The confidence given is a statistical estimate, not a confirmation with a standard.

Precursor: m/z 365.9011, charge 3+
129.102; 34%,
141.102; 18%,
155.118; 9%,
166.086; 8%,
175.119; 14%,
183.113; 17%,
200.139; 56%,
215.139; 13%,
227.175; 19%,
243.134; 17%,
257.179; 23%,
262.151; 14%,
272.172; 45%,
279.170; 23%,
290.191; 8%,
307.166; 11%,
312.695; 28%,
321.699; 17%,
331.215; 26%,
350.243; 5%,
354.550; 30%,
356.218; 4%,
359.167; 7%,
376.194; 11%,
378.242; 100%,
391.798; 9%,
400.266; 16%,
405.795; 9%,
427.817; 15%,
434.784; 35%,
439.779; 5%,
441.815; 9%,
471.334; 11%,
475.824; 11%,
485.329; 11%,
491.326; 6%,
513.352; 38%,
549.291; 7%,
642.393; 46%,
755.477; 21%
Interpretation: NLILELKPR
Match probability: 99%
Lower-ranked matches: none
Molecular formula: C50H90N14O13
Calculated mass: 1094.6812 Da
Precursor mass error: +0.3 ppm
Bonds covered: 8 of 8
Species: Mus musculus
Residues whose order the peaks leave open: none
Explained peaks: 378.24 [y6²⁺]; 200.14 [a2]; 642.39 [y5]; 272.17 [y2]; 513.35 [y4]; 434.78 [y7²⁺]; 312.70 [y5-H2O²⁺]; 257.18 [y4²⁺]; 755.48 [y6]; 227.18 [internal-LI]; 243.13 [internal-LE]; 321.70 [y5²⁺]; 400.27 [y3]; 175.12 [y1]; 215.14 [internal-LE-CO]; 290.19 [y7³⁺]; 491.33 [y8²⁺]; 356.22 [internal-ILE]

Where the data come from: The biological material was derived from Mus musculus. The sample: material: brain. Proteins were cut into peptides with trypsin. Instrument = Q Exactive.